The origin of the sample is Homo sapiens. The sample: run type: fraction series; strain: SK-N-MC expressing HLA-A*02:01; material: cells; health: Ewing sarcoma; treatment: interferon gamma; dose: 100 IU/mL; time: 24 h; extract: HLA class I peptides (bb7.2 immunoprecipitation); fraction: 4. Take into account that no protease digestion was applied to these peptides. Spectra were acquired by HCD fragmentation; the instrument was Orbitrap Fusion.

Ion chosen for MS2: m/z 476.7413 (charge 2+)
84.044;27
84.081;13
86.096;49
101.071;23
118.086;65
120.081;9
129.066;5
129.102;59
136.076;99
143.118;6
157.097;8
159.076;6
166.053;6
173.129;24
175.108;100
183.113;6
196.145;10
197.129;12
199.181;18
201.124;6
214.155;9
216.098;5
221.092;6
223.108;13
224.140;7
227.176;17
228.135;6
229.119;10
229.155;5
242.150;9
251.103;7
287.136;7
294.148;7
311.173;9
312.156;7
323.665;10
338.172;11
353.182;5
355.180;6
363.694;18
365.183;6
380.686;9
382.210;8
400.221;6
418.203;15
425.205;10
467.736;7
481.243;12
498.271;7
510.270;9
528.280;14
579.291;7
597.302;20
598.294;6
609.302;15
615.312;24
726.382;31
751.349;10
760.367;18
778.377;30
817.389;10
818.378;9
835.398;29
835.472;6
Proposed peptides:
#1 QLSAQSYGV (99%)
PTMs: none; Elemental formula: C41H65N11O15; Calculated mass: 951.4662 Da; Share of listed intensity explained: 67%; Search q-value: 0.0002; From protein: Nuclear pore complex protein Nup153 (NUP153, P49790); Protein's organism: Homo sapiens; Residues the ladder does not order: Q1-L2, S3-A4
Explained peaks:
175.108 → y2
136.076 → imm(Y)
118.086 → y1
86.096 → imm(L/I)
778.377 → b7
835.398 → b8
84.044 → imm(Q-NH3)
173.129 → LS-CO internal
615.312 → b6
101.071 → a1
597.302 → b6-H2O
760.367 → b7-H2O
528.280 → b5
223.108 → SY-CO internal
338.172 → y3
817.389 → b8-H2O
425.205 → y4
242.150 → b2
214.155 → a2
510.270 → b5-H2O
311.173 → b3-H2O
818.378 → b8-NH3
382.210 → b4-H2O
157.097 → y2-H2O
224.140 → b2-H2O
312.156 → b3-NH3
467.736 → precursor-H2O 2+
251.103 → SY internal
287.136 → SAQ internal
400.221 → b4
221.092 → YG internal
183.113 → LS-H2O internal
201.124 → LS internal
159.076 → SA internal
216.098 → QS internal